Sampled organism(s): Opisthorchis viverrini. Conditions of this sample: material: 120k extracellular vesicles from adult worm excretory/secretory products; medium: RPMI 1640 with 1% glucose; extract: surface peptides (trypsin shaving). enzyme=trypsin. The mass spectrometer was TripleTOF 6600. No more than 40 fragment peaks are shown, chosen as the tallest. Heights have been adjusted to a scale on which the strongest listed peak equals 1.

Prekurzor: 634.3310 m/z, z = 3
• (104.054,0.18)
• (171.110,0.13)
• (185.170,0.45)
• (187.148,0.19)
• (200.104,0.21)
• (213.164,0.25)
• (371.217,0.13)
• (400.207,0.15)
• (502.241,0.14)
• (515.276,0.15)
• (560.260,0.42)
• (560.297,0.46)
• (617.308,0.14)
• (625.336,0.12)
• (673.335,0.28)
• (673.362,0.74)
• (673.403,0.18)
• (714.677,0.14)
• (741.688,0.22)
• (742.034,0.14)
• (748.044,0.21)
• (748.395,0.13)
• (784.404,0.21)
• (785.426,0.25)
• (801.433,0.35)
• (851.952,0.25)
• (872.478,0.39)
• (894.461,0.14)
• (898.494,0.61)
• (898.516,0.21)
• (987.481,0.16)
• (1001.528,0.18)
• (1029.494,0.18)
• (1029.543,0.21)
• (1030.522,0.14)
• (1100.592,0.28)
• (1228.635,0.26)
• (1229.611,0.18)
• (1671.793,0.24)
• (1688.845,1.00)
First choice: LVAERDTIMAQIEQQR
Est. probability: 90%
Alternatives: -
Mods: none
Elemental formula: C79H137N25O27S
Calculated mass: 1899.9836 Da
Backbone bonds with an ion: 7 of 15
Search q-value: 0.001
Observed mass: 1899.971 Da
Order taken from the database: A3-T7, I12-R16
Fragment assignments:
M immonium: 104.054
internal AQ: 200.104
b2: 213.164
b9^2: 515.276
y5: 673.362
y6-17: 784.404
b7: 785.426
y6: 801.433
y15^2: 894.461
b8: 898.494
b9: 1029.543
b10: 1100.592
b11: 1228.635
y14-17: 1671.793
y14: 1688.845